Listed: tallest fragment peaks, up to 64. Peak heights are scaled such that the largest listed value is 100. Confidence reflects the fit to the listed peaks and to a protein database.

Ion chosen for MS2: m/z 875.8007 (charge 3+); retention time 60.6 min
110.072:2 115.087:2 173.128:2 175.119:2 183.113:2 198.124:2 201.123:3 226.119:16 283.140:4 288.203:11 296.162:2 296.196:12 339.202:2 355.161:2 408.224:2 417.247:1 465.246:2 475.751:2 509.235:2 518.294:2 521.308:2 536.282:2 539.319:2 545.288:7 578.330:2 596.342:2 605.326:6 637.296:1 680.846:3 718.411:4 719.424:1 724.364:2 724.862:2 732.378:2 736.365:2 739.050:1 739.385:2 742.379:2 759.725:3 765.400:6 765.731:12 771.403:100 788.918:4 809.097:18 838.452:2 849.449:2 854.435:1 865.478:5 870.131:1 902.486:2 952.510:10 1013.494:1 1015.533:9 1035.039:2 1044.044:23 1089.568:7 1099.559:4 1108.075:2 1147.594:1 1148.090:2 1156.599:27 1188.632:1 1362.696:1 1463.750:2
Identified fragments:
m/z 175.119: y1 +R
m/z 288.203: y2 +L
m/z 417.247: y3 +E
m/z 518.294: y4 +T
m/z 605.326: y5 +S
m/z 718.411: y6 +L
m/z 865.478: y7 +F
m/z 952.510: y8 +S
m/z 1089.568: y9 +H
m/z 545.288: y9++
m/z 1188.632: y10 +V
m/z 1362.696: y12 +SS
m/z 1463.750: y13 +T
m/z 732.378: y13++
m/z 788.918: y14++ +L
m/z 838.452: y15++ +V
m/z 902.486: y16++ +Q
m/z 1015.533: y18++ +PE
m/z 1044.044: y19++ +G
m/z 1108.075: y20++ +Q
m/z 1156.599: y21++ +P
m/z 771.403: y21+++
m/z 809.097: y22+++ +L
m/z 201.123: b2 +LS
m/z 539.319: b5 +LPQ
m/z 596.342: b6 +G
m/z 536.282: y9-H2O++
m/z 1035.039: y19-H2O++
m/z 1099.559: y20-NH3++
m/z 1147.594: y21-H2O++
m/z 1148.090: y21-NH3++
m/z 183.113: b2-H2O
m/z 296.196: b3-H2O
m/z 521.308: b5-H2O
m/z 578.330: b6-H2O
m/z 173.128: a2
m/z 870.131: parent-NH3+++
m/z 198.124: internal PQ-CO
m/z 226.119: internal PQ
m/z 283.140: internal PQG
m/z 339.202: internal LPQ
m/z 355.161: internal PEQ
m/z 509.235: internal PQGPE
m/z 637.296: internal PQGPEQ
m/z 110.072: immonium H
Candidates:
#1 LSLPQGPEQVLTSSVHSFLSTELR (confidence 99%)
Mods: none | Theoretical neutral mass: 2624.3810 Da | Intensity explained: 86% | Bonds covered: 20 of 23 | Source protein: KN motif and ankyrin repeat domain-containing protein 4 (KANK4, Q5T7N3) | Location: 477-500 | Organism: Homo sapiens | Measured neutral mass: 2624.380 Da | Stretches of unproven order: L1-S2, P7-E8

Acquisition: This sample is of Homo sapiens origin. Fragmentation type: HCD.